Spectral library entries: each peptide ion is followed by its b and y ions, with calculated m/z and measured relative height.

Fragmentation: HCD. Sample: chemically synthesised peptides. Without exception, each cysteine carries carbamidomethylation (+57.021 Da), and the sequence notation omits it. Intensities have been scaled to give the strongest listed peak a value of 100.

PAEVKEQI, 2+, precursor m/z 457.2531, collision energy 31
132.102=28.0 [y1]
169.097=100.0 [b2]
260.160=10.0 [y2]
298.140=95.0 [b3]
391.706=14.0 [b7^2]
397.208=59.0 [b4]
517.298=70.0 [y4]
616.366=45.0 [y5]
654.346=11.0 [b6]
745.409=63.0 [y6]
782.404=10.0 [b7]
816.446=97.0 [y7]

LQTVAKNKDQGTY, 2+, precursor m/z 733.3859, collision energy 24
182.081=7.0 [y1]
242.150=100.0 [b2]
283.129=10.0 [y2]
340.150=4.0 [y3]
343.198=47.0 [b3]
442.266=18.0 [b4]
468.209=36.0 [y4]
499.785=3.0 [b9^2]
512.757=4.0 [y9^2]
513.303=11.0 [b5]
562.291=7.0 [y10^2]
563.814=34.0 [b10^2]
583.236=8.0 [y5]
592.325=17.0 [b11^2]
612.815=100.0 [y11^2]
641.398=8.0 [b6]
642.849=81.0 [b12^2]
676.844=31.0 [y12^2]
755.441=10.0 [b7]
825.374=35.0 [y7]
883.536=13.0 [b8]
953.469=31.0 [y8]
998.563=35.0 [b9]
1024.506=58.0 [y9]
1123.574=21.0 [y10]
1126.621=7.0 [b10]
1183.643=3.0 [b11]
1224.622=56.0 [y11]

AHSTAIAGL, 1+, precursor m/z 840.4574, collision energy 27
209.103=22.0 [b2]
296.135=14.0 [b3]
397.183=12.0 [b4]
468.220=100.0 [b5]
581.304=99.0 [b6]
652.341=89.0 [b7]
709.363=25.0 [b8]

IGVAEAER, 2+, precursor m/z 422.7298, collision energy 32
171.113=20.0 [b2]
175.119=10.0 [y1]
270.181=4.0 [b3]
375.199=16.0 [y3]
504.241=16.0 [y4]
575.278=60.0 [y5]
674.347=19.0 [y6]
731.368=100.0 [y7]

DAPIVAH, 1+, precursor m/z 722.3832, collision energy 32
156.077=85.0 [y1]
187.071=4.0 [b2]
227.114=100.0 [y2]
284.124=75.0 [b3]
326.182=59.0 [y3]
397.208=77.0 [b4]
439.266=3.0 [y4]
496.277=52.0 [b5]
536.319=48.0 [y5]
567.314=19.0 [b6]
607.356=12.0 [y6]

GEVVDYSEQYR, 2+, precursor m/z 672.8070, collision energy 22
175.119=6.0 [y1]
187.071=28.0 [b2]
286.140=80.0 [b3]
338.182=10.0 [y2]
385.208=27.0 [b4]
423.193=1.0 [y6^2]
466.241=9.0 [y3]
500.235=13.0 [b5]
530.241=11.0 [y8^2]
579.775=23.0 [y9^2]
595.283=14.0 [y4]
663.298=14.0 [b6]
682.315=46.0 [y5]
750.330=4.0 [b7]
845.379=39.0 [y6]
879.373=2.0 [b8]
960.406=100.0 [y7]
1007.432=3.0 [b9]
1059.474=55.0 [y8]
1158.543=8.0 [y9]
1170.495=2.0 [b10]

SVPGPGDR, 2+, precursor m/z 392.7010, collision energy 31
175.119=26.0 [y1]
187.108=13.0 [b2]
222.614=32.0 [y4^2]
251.124=2.0 [y5^2]
284.160=5.0 [b3]
290.146=1.0 [y2]
299.651=90.0 [y6^2]
347.167=8.0 [y3]
444.220=60.0 [y4]
501.242=100.0 [y5]
598.294=85.0 [y6]

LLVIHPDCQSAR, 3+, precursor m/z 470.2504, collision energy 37
175.119=9.0 [y1]
227.175=9.0 [b2]
246.156=1.0 [y2]
333.188=2.0 [y3]
417.182=9.0 [y7^2]
461.247=2.0 [y4]
485.712=12.0 [y8^2]
621.277=27.0 [y5]
736.304=11.0 [y6]
833.357=100.0 [y7]
970.416=11.0 [y8]
1083.500=2.0 [y9]

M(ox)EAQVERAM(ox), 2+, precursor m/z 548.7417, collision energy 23
166.053=53.0 [y1]
237.090=40.0 [y2]
277.085=81.0 [b2]
348.122=65.0 [b3]
393.191=27.0 [y3]
410.703=5.0 [y7^2]
430.700=2.0 [b7^2]
466.219=9.0 [b8^2]
476.181=36.0 [b4]
522.234=80.0 [y4]
575.249=28.0 [b5]
621.302=71.0 [y5]
704.292=15.0 [b6]
749.361=89.0 [y6]
820.398=100.0 [y7]
860.393=15.0 [b7]
931.430=22.0 [b8]
949.441=11.0 [y8]

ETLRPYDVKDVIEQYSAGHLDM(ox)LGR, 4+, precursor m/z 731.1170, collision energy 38
175.119=17.0 [y1]
231.098=3.0 [b2]
232.140=7.0 [y2]
345.224=6.0 [y3]
429.219=6.0 [y7^2]
492.260=10.0 [y4]
493.248=4.0 [y9^2]
500.283=15.0 [b4]
536.764=3.0 [y10^2]
607.287=12.0 [y5]
609.312=24.0 [b10^2]
618.296=7.0 [y11^2]
646.327=3.0 [b16^3]
658.846=5.0 [b11^2]
720.371=13.0 [y6]
721.356=4.0 [y19^3]
746.846=2.0 [y13^2]
760.399=6.0 [b6]
772.394=3.0 [b20^3]
857.430=11.0 [y7]
875.426=100.0 [b7]
910.436=3.0 [y16^2]
914.451=10.0 [y8]
916.450=2.0 [b24^3]
925.470=2.0 [b15^2]
974.494=21.0 [b8]
985.488=5.0 [y9]
1072.520=8.0 [y10]
1102.589=5.0 [b9]
1217.616=7.0 [b10]
1235.584=5.0 [y11]
1363.642=2.0 [y12]
1492.685=2.0 [y13]

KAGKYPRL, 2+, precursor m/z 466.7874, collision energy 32
132.102=4.0 [y1]
200.139=8.0 [b2]
257.161=4.0 [b3]
338.711=2.0 [y5^2]
367.221=8.0 [y6^2]
385.256=22.0 [y3]
401.240=4.0 [b7^2]
402.740=8.0 [y7^2]
548.319=31.0 [y4]
676.414=9.0 [y5]
733.436=75.0 [y6]
804.473=100.0 [y7]

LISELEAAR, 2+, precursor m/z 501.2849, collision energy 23
227.175=28.0 [b2]
246.156=1.0 [y2]
314.207=3.0 [b3]
317.193=3.0 [y3]
388.201=4.0 [y7^2]
443.250=4.0 [b4]
444.743=2.0 [y8^2]
446.236=7.0 [y4]
556.334=1.0 [b5]
559.320=8.0 [y5]
688.362=6.0 [y6]
775.394=100.0 [y7]
888.479=4.0 [y8]